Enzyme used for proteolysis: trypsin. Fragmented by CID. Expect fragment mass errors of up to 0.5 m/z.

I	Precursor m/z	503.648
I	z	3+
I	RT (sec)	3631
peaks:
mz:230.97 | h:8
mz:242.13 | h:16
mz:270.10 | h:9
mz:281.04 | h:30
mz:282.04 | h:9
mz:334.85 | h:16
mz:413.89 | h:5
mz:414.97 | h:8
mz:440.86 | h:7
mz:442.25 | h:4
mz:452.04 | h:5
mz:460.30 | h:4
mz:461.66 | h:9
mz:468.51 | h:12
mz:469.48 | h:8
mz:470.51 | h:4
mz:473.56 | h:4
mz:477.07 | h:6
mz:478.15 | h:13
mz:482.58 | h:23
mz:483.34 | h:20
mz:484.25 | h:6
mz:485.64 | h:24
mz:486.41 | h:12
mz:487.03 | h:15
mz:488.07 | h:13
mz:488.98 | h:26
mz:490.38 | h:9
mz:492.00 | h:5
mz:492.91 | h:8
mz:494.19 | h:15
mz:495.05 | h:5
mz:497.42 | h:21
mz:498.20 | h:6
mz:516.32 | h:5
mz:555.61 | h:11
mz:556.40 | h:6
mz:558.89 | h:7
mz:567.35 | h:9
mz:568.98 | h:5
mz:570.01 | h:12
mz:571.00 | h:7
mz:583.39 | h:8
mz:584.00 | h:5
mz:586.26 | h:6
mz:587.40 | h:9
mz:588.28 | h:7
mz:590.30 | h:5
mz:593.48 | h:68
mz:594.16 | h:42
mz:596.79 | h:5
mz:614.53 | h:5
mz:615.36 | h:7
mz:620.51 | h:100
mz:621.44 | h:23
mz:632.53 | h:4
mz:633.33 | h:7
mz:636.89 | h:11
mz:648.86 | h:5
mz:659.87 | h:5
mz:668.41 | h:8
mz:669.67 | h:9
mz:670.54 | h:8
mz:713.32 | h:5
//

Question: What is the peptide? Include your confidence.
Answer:
1) [Carbamidomethyl]-LVTGWVKPIIIGR [0.85]
2) something else [0.15]

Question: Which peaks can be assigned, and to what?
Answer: 242.13 is a2, 270.10 is b2, 334.85 is y6++, 570.01 is y10++, 620.51 is y11++, 668.41 is y6, 713.32 is b6

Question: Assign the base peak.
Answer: Peak at m/z 620.51, assigned y11++: the last 11 residues (TGWVKPIIIGR), charge 2+.

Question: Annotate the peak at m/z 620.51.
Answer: Ion: y11++. m/z: 620.51. Corresponds to the last 11 residues (TGWVKPIIIGR), charge 2+.

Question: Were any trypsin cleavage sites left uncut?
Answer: No.